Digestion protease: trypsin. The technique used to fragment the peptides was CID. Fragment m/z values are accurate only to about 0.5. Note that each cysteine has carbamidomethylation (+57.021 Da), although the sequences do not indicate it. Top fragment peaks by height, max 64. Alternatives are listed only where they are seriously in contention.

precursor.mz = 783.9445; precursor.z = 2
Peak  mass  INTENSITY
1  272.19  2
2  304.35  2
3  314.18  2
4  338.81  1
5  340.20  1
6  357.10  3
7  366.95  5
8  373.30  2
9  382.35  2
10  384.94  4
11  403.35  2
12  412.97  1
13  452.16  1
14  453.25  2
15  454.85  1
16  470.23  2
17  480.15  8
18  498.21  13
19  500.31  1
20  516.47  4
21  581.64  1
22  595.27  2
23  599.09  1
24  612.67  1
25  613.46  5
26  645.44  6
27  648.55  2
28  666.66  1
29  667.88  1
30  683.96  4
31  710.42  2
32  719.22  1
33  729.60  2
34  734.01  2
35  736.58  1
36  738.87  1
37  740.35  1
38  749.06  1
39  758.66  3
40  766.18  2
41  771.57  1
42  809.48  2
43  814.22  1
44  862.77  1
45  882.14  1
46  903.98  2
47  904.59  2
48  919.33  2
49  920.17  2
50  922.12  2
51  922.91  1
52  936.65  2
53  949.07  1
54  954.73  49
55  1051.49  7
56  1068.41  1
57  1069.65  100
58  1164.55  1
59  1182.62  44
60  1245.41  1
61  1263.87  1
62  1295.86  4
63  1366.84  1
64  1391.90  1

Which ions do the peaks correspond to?
1069.65 [y9]; 954.73 [y8]; 1182.62 [y10]; 498.21 [b5]; 480.15 [b5-H2O]; 645.44 [y5]; 613.46 [b6]; 1295.86 [y11]; 683.96 [y12²⁺]; 516.47 [y4]; 758.66 [y6]; 357.10 [a4]; 710.42 [b7]; 809.48 [b8]; 595.27 [b6-H2O]; 304.35 [y2]; 648.55 [y11²⁺]; 272.19 [b3]

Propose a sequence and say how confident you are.
EAALIDPVLELVER - 99%

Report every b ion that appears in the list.
b3, b5, b6, b7 and b8.